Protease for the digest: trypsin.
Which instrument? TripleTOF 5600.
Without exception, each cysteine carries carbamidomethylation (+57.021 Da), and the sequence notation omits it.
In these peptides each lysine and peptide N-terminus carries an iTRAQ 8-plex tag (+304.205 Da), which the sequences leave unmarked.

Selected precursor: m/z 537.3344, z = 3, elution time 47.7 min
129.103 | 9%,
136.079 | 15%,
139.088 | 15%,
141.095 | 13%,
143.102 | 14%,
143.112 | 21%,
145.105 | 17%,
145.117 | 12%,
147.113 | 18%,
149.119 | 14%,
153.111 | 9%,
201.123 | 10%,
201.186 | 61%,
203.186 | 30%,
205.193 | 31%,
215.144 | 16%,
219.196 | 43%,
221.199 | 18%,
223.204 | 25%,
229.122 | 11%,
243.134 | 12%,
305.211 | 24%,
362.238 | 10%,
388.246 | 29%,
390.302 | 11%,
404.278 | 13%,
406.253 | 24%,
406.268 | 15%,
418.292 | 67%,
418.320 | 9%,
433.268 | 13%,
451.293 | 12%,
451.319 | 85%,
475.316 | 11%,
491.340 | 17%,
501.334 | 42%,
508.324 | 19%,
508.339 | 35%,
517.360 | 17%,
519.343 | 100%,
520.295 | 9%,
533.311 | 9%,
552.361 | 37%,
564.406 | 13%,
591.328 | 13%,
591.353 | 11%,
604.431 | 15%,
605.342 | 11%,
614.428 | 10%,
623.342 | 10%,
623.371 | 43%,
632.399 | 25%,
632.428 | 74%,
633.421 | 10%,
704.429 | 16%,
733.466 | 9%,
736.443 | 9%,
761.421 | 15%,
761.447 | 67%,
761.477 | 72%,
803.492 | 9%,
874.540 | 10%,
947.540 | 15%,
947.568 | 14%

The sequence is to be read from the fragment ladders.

The 3+ precursor at m/z 537.3344 corresponds to a neutral mass of 1608.981 Da.

y series (read from the C-terminus; start 19.018, water plus a proton):
y1 451.319: +432.301 = K(+304.21)
y2 508.339: +57.020 = G
y3 623.371: +115.032 = D
y4 736.443: +113.072 = L/I
Intact peptide (MH+) less the final y ion: 873.55 = tentatively H + K(+304.21), after taking off the terminal +304.21, order unknown

Start at 1.007 (a proton) and follow the b series from the N-terminus:
b1 406.253: +405.246 = T with the terminal +304.21
b2 519.343: +113.090 = L/I
b3 632.428: +113.085 = L/I
b4 761.477: +129.049 = E

Across the two ladders, b 761.477 to the complement of y 736.443: 113.08 = L/I

Record: peptide TLLEILDGK, matched; mass 1608.991 Da, calculated. The mass differences alone cannot distinguish L from I.

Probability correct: 99%
Assignments:
305.211 → whole tag
406.253 → b_1+
451.319 → y_1+
491.340 → a_2+
501.334 → b_2-H2O+
508.339 → y_2+
519.343 → b_2+
604.431 → a_3+
614.428 → b_3-H2O+
623.371 → y_3+
632.428 → b_3+
736.443 → y_4+
761.477 → b_4+
874.540 → b_5+